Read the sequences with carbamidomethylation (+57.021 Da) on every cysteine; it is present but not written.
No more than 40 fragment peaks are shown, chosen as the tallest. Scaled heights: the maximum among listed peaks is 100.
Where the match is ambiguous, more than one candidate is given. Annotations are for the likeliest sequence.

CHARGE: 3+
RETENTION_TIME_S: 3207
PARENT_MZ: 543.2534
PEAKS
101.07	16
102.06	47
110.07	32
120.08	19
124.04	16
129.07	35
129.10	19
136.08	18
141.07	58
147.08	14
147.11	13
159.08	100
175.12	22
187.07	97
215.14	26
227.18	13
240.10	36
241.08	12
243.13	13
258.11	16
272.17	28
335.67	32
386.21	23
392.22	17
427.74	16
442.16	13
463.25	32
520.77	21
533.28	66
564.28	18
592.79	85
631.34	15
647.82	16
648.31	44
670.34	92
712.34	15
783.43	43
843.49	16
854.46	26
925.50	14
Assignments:
y1	175.12
y2	272.17
y3	386.21
y4	533.28
y5	670.34
y5^2	335.67
y6	783.43
y6^2	392.22
y7	854.46
y7^2	427.74
y8	925.50
y8^2	463.25
y9^2	520.77
y10^2	564.28
y11^2	592.79
b2	187.07
y12-H2O^2	647.82
y12-NH3^2	648.31
y13-H2O^2	712.34
a2	159.08
internal EQ-H2O	240.10
internal EQ	258.11
imm(Q)	101.07
imm(E)	102.06
imm(H)	110.07
imm(F)	120.08
Rank 1: GEEQGSDAALHFNPR (confidence 0.99)
Elemental formula: C68H102N22O25 | Calculated monoisotopic mass: 1626.7386 Da | Precursor mass error: -0.2 ppm | Explained intensity: 78% | Bond coverage: 12 of 14 | Source protein: Galectin-7 (LGALS7, P47929) | Residues: 40-54 | Observed mass: 1626.738 Da | Order taken from the database: G1-E2, E3-Q4

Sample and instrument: Species of origin: Homo sapiens. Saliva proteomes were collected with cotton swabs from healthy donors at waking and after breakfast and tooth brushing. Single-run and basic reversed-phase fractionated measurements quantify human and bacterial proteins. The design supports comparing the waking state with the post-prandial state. Sample details: material: saliva; clinical group: healthy; fraction: 5. Ions fragmented via HCD.